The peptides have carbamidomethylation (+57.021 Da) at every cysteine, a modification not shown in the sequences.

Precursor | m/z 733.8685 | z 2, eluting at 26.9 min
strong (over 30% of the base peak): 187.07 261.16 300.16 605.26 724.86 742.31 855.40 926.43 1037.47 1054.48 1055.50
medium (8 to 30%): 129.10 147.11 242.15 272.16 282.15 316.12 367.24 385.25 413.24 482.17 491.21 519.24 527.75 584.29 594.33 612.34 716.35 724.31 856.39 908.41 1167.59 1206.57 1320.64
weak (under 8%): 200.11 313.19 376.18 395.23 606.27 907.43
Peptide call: EGLIQAIHNDDNK
Assignment confidence: high, 99%
Mods: none | Formula: C61H99N19O23 | Calculated monoisotopic mass: 1465.7161 Da | Precursor mass error: +4.3 ppm | Backbone bonds with an ion: 11 of 12 | Neutral mass: 1465.722 Da
Peak labels:
926.43	y8
300.16	b3
742.31	y6
1037.47	y9-17
261.16	y2
724.86	precursor-18^2
1054.48	y9
187.07	b2
855.40	y7
605.26	y5
1206.57	b11
1167.59	y10
129.10	y1-18
612.34	b6
584.29	y10^2
413.24	b4
1320.64	b12
594.33	b6-18
724.31	y6-18
385.25	a4
491.21	y4
282.15	b3-18
527.75	y9^2
242.15	int. IQ
482.17	int. HNDD
147.11	y1
519.24	y9-17^2
272.16	a3
908.41	y8-18
376.18	y3
395.23	b4-18
200.11	int. QA
313.19	int. IQA

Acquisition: Organism(s): Homo sapiens. Which fragmentation method? HCD.